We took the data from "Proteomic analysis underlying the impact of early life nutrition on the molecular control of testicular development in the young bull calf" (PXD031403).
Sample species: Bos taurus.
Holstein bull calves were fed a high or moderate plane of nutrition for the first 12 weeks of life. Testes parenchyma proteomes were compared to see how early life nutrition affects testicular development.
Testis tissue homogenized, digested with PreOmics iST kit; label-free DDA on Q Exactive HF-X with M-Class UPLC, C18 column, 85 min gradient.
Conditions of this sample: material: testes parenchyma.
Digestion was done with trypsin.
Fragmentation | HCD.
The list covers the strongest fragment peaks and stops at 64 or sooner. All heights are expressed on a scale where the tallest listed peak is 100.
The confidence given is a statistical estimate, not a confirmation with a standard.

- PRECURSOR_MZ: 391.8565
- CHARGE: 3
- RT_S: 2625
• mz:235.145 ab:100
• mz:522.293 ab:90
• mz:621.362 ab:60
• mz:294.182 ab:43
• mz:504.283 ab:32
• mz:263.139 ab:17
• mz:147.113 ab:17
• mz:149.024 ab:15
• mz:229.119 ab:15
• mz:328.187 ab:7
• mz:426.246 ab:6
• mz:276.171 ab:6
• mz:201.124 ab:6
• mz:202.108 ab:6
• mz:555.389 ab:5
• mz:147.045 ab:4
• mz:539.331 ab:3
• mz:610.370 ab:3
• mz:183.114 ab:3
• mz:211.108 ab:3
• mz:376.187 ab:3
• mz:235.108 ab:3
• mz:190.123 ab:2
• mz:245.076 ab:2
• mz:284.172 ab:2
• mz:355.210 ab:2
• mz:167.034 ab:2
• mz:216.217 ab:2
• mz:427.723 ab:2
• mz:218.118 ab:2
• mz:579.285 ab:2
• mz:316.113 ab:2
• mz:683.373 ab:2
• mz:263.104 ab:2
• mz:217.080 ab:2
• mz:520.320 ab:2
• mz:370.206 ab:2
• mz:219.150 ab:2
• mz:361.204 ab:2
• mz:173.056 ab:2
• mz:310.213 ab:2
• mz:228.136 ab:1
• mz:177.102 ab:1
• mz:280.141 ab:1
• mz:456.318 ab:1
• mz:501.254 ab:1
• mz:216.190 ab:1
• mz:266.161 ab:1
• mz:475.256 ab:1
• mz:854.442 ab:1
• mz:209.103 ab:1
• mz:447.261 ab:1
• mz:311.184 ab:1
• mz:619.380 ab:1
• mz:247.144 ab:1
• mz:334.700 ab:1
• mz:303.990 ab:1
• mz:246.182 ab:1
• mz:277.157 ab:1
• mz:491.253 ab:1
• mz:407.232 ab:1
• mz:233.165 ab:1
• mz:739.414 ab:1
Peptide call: GN(deam)FDEALAAHK
P(correct): 98%
PTMs: deamidation on N2; Chemical formula: C51H76N14O18; Precursor error: +1.2 ppm; Matched intensity: 10%; Cleavages seen: 9 of 10; Source protein: Protein disulfide-isomerase (P4HB, P05307); Species: Bos taurus; Precursor neutral mass: 1172.548 Da
Annotated peaks: 147.113 (y1), 173.056 (b2), 266.161 (y2-H2O), 280.141 (internal AAH), 284.172 (y2), 316.113 (internal DEA), 355.210 (y3), 361.204 (y7-H2O 2+), 370.206 (y7 2+), 426.246 (y4), 427.723 (y8 2+), 501.254 (y9 2+), 539.331 (y5), 610.370 (y6), 739.414 (y7), 854.442 (y8)